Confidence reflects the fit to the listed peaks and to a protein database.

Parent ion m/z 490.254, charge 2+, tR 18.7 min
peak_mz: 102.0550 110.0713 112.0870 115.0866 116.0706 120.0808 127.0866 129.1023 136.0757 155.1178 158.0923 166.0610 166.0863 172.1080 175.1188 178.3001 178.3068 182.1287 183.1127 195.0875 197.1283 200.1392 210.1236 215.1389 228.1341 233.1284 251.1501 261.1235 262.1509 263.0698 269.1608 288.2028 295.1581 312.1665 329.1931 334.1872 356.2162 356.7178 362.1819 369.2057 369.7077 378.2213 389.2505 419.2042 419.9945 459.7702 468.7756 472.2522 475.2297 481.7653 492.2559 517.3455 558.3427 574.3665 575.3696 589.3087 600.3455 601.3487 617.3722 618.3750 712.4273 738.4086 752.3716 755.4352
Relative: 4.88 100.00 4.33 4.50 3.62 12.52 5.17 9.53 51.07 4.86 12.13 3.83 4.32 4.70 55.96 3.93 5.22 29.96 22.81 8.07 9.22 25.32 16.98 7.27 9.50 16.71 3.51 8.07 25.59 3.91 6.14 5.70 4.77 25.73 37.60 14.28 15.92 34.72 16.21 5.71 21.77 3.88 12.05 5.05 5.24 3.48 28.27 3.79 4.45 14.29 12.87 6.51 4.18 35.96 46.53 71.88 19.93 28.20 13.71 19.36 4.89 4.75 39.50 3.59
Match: QVYPYPGR
Match probability: 0.99
Alternatives: none found
Backbone bonds with an ion: 5 of 7
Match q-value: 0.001
Neutral mass: 978.493 Da
Fragment ions: 112.0870 Imm-R-NH3 | 136.0757 Imm-Y | 158.0923 y1-NH3+ | 175.1188 y1+ | 200.1392 a2+ | 210.1236 b2-H2O+ | 228.1341 b2+ | 295.1581 y5++ | 312.1665 y3-NH3+ | 329.1931 y3+ | 475.2297 y4-NH3+ | 492.2559 y4+ | 589.3087 y5+ | 752.3716 y6+

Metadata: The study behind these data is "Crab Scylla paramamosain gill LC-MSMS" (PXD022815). The origin of the sample is Scylla paramamosain. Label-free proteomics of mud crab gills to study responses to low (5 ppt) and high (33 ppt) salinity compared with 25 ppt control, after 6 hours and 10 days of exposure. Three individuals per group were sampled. Proteins were cut into peptides with trypsin. Which instrument and fragmentation? Orbitrap Fusion Lumos and HCD.